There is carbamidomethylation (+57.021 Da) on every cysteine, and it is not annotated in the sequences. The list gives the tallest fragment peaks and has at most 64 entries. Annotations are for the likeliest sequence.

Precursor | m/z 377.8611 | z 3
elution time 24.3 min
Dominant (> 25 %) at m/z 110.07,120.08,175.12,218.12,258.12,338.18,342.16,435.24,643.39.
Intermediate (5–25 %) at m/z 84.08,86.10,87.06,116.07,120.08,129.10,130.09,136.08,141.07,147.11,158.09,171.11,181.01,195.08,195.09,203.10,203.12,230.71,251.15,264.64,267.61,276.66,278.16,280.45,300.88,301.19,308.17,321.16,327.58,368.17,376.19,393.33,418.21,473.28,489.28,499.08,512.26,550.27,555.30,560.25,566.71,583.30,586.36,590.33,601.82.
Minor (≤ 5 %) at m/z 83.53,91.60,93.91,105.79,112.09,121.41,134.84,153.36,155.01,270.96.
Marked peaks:
m/z 86.10: L/I immonium
m/z 87.06: N immonium
m/z 110.07: H immonium
m/z 112.09: R-NH3 immonium
m/z 120.08: F immonium
m/z 136.08: Y immonium
m/z 158.09: y1-NH3
m/z 171.11: internal LG
m/z 175.12: y1
m/z 195.09: internal GH
m/z 218.12: y3++
m/z 251.15: internal HL
m/z 308.17: internal GHL
m/z 321.16: y2-NH3
m/z 338.18: y2
m/z 342.16: b3
m/z 418.21: y3-NH3
m/z 435.24: y3
m/z 512.26: b5
m/z 555.30: a6
m/z 583.30: b6
Candidate sequences:
  FGHLGANPYR, 99%
Chemical formula: C52H74N16O13
Calculated monoisotopic mass: 1130.5621 Da
Backbone bonds with an ion: 6 of 9
Observed mass: 1130.561 Da
Order not fixed by the main ion series: F1-H3, L4-G5

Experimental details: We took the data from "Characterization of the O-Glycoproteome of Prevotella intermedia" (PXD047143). Organism: Prevotella intermedia ATCC 25611 = DSM 20706. Cells lysed and fractionated; SDS-PAGE into 12 gel segments, in-gel trypsin digestion; Dionex UHPLC with Orbitrap Fusion Lumos, FAIMS, HCD/CID/ETD/EThcD. Cleaved with trypsin. Measurements were performed with Orbitrap Fusion Lumos as the instrument.